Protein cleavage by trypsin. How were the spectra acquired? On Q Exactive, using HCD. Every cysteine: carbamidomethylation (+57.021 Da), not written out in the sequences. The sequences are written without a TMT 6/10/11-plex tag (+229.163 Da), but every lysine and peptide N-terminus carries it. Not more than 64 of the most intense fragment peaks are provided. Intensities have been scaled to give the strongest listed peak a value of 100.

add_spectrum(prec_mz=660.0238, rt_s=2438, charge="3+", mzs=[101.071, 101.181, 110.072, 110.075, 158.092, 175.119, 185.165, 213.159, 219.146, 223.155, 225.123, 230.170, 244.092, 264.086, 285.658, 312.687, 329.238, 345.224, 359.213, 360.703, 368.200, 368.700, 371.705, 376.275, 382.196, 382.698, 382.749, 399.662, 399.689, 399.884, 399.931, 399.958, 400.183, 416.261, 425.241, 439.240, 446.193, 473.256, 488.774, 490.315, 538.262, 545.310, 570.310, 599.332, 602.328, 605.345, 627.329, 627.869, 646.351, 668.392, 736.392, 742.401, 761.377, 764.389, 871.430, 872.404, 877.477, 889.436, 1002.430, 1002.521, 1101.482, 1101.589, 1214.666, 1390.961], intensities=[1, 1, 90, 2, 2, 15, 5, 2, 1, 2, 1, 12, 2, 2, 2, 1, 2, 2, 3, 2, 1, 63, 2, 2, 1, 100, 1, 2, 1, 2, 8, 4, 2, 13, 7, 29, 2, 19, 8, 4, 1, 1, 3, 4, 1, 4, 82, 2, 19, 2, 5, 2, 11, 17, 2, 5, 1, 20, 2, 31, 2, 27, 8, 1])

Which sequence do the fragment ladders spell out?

The precursor appears at m/z 660.0238 with charge 3+; its neutral mass is 1977.050 Da.

Reading the y ions from the C-terminus, with water plus a proton (19.018) as the start:
y1 175.119: +156.101 = R
y3 345.224: +170.105 = possibly A + V, or G + L/I
y4 416.261: +71.037 = A
y6 646.351: +230.090 = possibly E + T, or M + V
y7 761.377: +115.026 = D
y8 889.436: +128.059 = Q
y9 1002.521: +113.085 = L/I
y10 1101.589: +99.068 = V
y11 1214.666: +113.077 = L/I
Beyond the last y ion, up to the whole peptide (MH+): 763.39 = a gap, not read here

b series | from N-terminus | start H+ (1.007):
b1 359.213: +358.206 = E with the terminal +229.16
b2 473.256: +114.043 = N
b3 570.310: +97.054 = P
b4 627.329: +57.019 = G
b5 764.389: +137.060 = H
b6 877.477: +113.088 = L/I

Reading, N- to C-terminus: ENPGHLVLQD(230.090 Da)A(170.105 Da)R (unresolved stretches are given as masses). Each L may be isoleucine.

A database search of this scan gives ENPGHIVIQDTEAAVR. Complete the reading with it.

- TE: calculated 230.090, observed 230.090
- AV: calculated 170.106, observed 170.105
Total: 1977.048 Da calculated, 1977.050 Da from the precursor.

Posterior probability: 99%
Fragment ions: 101.071 -> Imm-Q; 110.072 -> Imm-H; 158.092 -> y1-17; 175.119 -> y1; 185.165 -> internal-IV-28; 213.159 -> internal-IV; 230.170 -> cleaved tag; 244.092 -> internal-QD; 345.224 -> y3; 359.213 -> b1; 382.698 -> b5^2; 416.261 -> y4; 439.240 -> b6^2; 473.256 -> b2; 488.774 -> b7^2; 570.310 -> b3; 599.332 -> y11-17^2; 627.329 -> b4; 646.351 -> y6; 736.392 -> a5; 761.377 -> y7; 764.389 -> b5; 871.430 -> y8-18; 872.404 -> y8-17; 877.477 -> b6; 889.436 -> y8; 1002.521 -> y9; 1101.589 -> y10; 1214.666 -> y11